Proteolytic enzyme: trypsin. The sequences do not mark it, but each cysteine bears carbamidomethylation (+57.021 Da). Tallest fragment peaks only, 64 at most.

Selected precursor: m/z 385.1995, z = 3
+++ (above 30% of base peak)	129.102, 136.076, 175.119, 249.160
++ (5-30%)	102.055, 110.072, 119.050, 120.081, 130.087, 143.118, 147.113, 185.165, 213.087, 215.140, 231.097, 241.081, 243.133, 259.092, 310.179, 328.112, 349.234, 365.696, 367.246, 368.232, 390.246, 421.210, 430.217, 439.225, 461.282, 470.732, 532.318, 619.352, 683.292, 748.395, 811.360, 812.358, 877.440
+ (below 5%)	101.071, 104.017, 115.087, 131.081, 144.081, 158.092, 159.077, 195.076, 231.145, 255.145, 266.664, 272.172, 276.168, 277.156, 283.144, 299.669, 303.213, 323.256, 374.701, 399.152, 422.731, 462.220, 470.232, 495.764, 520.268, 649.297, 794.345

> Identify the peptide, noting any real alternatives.
YIEESAASKR
Match confidence: very strong, 99%

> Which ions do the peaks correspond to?
136.076 is Imm-Y, 175.119 is y_1, 249.160 is a_2, 619.352 is y_6, 430.217 is y_8-H2O²⁺, 461.282 is y_4, 390.246 is y_3, 748.395 is y_7, 532.318 is y_5, 439.225 is y_8²⁺, 310.179 is y_6²⁺, 231.097 is int(EE-CO), 365.696 is y_7-H2O²⁺, 215.140 is int(IE-CO), 102.055 is Imm-E, 243.133 is int(IE), 241.081 is int(EE-H2O), 877.440 is y_8, 259.092 is int(EE), 303.213 is y_2, 131.081 is int(SA-CO), 158.092 is y_1-NH3, 159.077 is int(SA), 231.145 is y_4²⁺, 374.701 is y_7²⁺, 495.764 is y_9²⁺, 266.664 is y_5²⁺, 277.156 is b_2

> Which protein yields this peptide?
Mitochondrial proton/calcium exchanger protein (Letm1, Q9Z2I0), residues 597 to 606.

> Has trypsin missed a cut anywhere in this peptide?
1 missed, following K9.